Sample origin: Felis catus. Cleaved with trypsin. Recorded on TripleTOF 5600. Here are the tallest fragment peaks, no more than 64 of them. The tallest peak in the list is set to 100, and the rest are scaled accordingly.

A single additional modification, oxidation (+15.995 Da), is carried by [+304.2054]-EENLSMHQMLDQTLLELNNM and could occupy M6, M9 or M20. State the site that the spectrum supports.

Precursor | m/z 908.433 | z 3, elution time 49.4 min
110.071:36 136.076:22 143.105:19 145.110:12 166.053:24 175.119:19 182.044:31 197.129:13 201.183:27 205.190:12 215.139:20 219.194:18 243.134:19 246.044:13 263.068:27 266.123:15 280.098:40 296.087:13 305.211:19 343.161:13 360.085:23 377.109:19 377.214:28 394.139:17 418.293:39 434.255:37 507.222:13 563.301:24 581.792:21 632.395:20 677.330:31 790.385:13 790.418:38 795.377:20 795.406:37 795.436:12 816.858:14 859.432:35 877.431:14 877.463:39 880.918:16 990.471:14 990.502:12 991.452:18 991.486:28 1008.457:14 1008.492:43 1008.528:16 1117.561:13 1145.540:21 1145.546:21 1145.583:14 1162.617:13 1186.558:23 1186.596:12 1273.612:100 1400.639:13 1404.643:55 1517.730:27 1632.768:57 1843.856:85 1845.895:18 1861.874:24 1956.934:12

The position is M20, as in [+304.2054]-EENLSMHQMLDQTLLELNNM[+15.9949]. Putting the modification on M20 matches y2 at 280.098, b9 at 1404.643 and b11 at 1632.768; putting it on M9 does not. What is seen for b8 at 1273.612, b9 at 1404.643 and b11 at 1632.768 fits M20 and does not fit M6.

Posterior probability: 99%
Ion assignments:
166.053	y1
280.098	y2
394.139	y3
507.222	y4
1145.540	y19++
434.255	b1
563.301	b2
677.330	b3
790.418	b4
877.463	b5
1008.492	b6
1145.546	b7
1273.612	b8
1404.643	b9
1517.730	b10
1632.768	b11
880.918	b12++
1861.874	b13
263.068	y2-NH3
377.109	y3-NH3
859.432	b5-H2O
990.502	b6-H2O
991.486	b6-NH3
1843.856	b13-H2O
1956.934	b14-H2O
1117.561	a7
197.129	int(TL-H2O)
215.139	int(TL)
243.134	int(LE)
266.123	int(HQ)
110.071	imm. H
305.211	whole tag